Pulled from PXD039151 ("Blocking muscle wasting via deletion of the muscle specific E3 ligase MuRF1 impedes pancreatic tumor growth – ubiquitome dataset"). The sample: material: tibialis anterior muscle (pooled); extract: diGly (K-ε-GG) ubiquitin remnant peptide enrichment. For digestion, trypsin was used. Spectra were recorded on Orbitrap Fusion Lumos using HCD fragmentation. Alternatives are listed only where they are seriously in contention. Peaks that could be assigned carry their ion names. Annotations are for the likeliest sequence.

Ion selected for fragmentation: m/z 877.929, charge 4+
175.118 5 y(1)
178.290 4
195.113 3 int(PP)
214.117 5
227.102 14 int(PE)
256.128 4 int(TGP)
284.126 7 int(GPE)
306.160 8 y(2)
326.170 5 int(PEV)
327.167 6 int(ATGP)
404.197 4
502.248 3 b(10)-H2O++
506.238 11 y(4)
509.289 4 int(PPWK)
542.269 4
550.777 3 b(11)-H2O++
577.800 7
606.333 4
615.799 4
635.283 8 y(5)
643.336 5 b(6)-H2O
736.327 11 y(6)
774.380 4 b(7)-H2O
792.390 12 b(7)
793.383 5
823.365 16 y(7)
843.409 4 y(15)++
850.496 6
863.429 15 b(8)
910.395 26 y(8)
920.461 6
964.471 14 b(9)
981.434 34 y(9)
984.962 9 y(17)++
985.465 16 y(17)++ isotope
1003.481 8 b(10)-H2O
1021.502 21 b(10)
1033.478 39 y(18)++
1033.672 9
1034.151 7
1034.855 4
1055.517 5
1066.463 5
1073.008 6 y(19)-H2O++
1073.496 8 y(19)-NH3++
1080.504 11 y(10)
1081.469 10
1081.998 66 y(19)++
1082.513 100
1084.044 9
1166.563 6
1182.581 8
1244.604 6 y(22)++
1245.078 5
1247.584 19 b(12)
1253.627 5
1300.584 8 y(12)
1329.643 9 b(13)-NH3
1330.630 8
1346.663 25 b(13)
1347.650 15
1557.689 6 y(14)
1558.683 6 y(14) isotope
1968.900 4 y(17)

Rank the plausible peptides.
* KTQTTTMATGPEVPPPWKQEGYVASSTEAEMR (confidence 90%)

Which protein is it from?
Titin (Ttn, A2ASS6), residues 328 to 359.

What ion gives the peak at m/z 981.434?
m/z 981.434 is identified as y(9), representing the last 9 residues (ASSTEAEMR), charge 1+.